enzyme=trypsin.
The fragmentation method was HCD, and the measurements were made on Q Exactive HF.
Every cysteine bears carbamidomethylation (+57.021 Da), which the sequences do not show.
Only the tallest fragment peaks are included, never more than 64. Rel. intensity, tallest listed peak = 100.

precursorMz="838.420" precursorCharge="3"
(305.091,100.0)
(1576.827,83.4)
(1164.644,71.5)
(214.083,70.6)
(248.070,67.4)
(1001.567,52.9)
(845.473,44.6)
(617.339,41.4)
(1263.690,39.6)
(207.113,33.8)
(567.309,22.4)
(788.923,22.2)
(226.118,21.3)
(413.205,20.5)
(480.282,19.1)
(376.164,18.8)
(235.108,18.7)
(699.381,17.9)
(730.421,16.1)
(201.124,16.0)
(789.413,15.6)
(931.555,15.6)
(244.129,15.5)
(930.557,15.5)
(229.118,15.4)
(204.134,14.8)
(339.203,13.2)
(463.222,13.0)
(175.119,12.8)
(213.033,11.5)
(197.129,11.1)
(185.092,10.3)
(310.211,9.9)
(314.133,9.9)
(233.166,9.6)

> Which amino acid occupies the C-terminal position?
It is lysine (K).

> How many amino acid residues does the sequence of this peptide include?
A total of 23 residues.

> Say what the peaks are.
185.092 internal PS, 201.124 internal TV, 204.134 y2, 207.113 internal SF-CO, 226.118 internal GVS-H2O, 229.118 internal LD, 235.108 internal SF, 244.129 internal GVS, 248.070 b2, 305.091 b3, 314.133 internal PSE, 413.205 internal PSEV, 463.222 internal SFLD, 480.282 y4, 617.339 y5, 730.421 y6, 788.923 y14^2+, 1001.567 y9, 1164.644 y10, 1576.827 y14

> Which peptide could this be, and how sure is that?
  SCGVSFLDAPSEVYATVLHYLGK	99%

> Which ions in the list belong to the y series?
y2, y4, y5, y6, y9, y10 and y14.

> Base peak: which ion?
That peak, m/z 305.091, is b3: the first 3 residues (SCG), charge 1+.

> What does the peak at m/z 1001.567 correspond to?
The signal at m/z 1001.567 corresponds to y9, namely the last 9 residues (ATVLHYLGK), charge 1+.

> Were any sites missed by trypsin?
Zero.